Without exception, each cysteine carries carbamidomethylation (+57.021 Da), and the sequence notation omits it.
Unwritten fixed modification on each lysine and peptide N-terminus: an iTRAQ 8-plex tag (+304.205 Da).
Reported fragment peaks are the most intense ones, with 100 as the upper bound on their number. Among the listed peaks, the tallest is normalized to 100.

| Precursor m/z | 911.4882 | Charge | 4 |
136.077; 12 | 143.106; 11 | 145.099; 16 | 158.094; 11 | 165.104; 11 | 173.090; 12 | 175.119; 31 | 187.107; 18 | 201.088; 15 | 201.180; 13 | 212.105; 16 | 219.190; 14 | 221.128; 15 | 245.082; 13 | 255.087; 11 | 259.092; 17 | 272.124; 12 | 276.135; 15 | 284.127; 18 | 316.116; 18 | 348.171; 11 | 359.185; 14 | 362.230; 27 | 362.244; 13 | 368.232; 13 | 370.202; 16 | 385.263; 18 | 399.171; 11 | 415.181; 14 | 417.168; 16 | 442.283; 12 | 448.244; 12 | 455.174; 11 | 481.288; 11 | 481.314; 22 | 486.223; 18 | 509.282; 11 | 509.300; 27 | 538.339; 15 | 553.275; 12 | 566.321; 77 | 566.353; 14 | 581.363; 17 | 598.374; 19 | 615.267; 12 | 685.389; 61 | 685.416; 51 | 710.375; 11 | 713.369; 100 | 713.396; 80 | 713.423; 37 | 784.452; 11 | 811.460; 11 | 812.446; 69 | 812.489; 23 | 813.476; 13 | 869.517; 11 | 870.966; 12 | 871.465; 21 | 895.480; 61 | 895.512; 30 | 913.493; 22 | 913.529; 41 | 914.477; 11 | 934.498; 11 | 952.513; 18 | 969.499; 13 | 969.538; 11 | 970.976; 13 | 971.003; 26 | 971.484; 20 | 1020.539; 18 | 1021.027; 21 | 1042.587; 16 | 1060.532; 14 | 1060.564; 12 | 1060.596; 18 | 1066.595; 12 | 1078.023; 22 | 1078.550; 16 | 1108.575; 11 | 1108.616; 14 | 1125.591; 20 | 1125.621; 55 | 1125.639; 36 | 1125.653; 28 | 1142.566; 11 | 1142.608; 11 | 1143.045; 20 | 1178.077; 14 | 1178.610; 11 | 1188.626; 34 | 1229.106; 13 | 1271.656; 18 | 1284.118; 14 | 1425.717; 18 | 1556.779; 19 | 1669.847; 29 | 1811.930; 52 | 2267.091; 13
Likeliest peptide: GFGFVTFQTAEDVEAALNAMNGVEIEGRPLR (confidence 90%)
Mods: only the fixed ones; Calculated mass: 3641.8455 Da; Error: +21.5 ppm; Share of listed intensity explained: 36%; Observed mass: 3641.924 Da; Residues the ladder does not order: T9-N21, G22-V23, E24-E26, G27-R28, P29-L30
Fragment matches: b4 (713.40) | b3 (566.32) | b5 (812.45) | a4 (685.39) | y10 (1125.64) | b8 (1188.63) | y1 (175.12) | b6-H2O (895.51) | b29-NH3 2+ (1669.85) | b2 (509.30) | b1 (362.23) | b6 (913.49) | a2 (481.31) | y5 (598.37) | y8-NH3 (952.51) | b9-H2O (1271.66) | y3 (385.26) | y5-NH3 (581.36) | int. AALN (370.20) | a3 (538.34) | y10-NH3 (1108.62) | int. AEDV (415.18) | y3-NH3 (368.23) | b7 (1060.56) | int. EAA (272.12) | y1-NH3 (158.09) | y6-NH3 (710.38) | y8 (969.54)

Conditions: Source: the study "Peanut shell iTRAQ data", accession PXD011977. The biological material was derived from Arachis hypogaea. Experimental condition: run type: fraction series; material: shell; extract: high-pH reversed-phase peptide fraction; itraq channels: mixed treatment conditions. Peptides were generated by digestion with trypsin. Acquisition instrument: TripleTOF 5600.